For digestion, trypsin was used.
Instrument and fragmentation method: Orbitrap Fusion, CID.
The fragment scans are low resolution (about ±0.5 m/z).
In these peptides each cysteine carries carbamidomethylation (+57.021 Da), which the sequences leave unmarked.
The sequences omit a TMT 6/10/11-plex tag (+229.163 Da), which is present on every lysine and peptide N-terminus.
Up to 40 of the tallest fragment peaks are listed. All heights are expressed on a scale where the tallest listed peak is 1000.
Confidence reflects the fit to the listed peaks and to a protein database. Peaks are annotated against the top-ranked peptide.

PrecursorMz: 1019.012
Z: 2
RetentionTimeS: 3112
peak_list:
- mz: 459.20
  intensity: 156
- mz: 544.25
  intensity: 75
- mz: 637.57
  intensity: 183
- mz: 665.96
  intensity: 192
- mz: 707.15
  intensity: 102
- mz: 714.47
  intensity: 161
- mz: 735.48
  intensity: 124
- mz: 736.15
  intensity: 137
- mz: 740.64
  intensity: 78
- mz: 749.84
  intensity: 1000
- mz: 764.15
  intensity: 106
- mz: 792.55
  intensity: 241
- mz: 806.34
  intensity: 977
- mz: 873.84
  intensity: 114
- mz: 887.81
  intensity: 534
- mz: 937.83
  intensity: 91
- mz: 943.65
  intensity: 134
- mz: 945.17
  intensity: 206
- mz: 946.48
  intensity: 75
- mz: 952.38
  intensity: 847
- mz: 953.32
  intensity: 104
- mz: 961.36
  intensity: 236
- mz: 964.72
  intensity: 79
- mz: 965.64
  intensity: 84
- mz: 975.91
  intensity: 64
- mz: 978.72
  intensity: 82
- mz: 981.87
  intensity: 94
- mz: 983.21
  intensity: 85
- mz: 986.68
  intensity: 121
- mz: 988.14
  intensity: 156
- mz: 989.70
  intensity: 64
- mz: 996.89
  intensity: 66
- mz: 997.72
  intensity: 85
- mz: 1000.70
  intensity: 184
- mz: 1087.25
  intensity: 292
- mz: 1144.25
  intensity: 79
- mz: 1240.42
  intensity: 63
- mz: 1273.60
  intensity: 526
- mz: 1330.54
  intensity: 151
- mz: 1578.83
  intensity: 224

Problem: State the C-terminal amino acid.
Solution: Aspartate, written D.

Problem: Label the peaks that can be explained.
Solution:
707.15,y6
764.15,y7 +G
1578.83,y13
459.20,b2 +ND
945.17,b4 +KE
1087.25,b6 +AA
1144.25,b7 +G
1273.60,b8 +E
1330.54,b9 +G
665.96,b9^2
714.47,b10^2 +P
749.84,b11^2 +A
806.34,b12^2 +L
887.81,b13^2 +Y
952.38,b14^2 +E

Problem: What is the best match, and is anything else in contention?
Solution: NDKEAAGEGPALYED
Probability correct: 0.99

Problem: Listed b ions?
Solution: b2, b4, b6, b7, b8, b9, b10, b11, b12, b13 and b14.

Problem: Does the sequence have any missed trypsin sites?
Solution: The enzyme failed to cut after K3, giving a count of 1.